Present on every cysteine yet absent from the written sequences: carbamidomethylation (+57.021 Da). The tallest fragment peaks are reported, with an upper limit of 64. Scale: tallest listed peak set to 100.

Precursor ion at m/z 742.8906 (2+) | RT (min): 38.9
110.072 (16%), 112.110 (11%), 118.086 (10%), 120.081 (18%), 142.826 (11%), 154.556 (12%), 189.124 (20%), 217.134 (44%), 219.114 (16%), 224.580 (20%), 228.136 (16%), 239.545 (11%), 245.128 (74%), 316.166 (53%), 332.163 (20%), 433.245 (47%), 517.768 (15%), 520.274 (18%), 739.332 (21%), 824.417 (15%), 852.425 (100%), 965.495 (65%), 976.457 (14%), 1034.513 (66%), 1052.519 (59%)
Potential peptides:
- VQTSHDALISPFAV [0.99]
Mods: none
Calculated mass: 1483.7671 Da
Error: -0.3 ppm
Share of listed intensity explained: 88%
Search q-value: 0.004
Residues the ladder does not order: V1-Q2, T3-A7, P11-F12
What each peak is: 852.425: b8; 245.128: internal PF; 1034.513: b10-H2O; 965.495: b9; 1052.519: b10; 316.166: internal PFA; 433.245: y4; 217.134: internal PF-CO; 739.332: b7; 332.163: internal SPF; 189.124: y2; 120.081: immonium F; 520.274: y5; 228.136: b2; 110.072: immonium H; 219.114: internal FA; 517.768: b10-H2O^2; 118.086: y1

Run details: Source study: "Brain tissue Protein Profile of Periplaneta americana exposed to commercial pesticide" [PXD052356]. organism=Periplaneta americana. Protease for the digest: trypsin. Instrument: Q Exactive, HCD.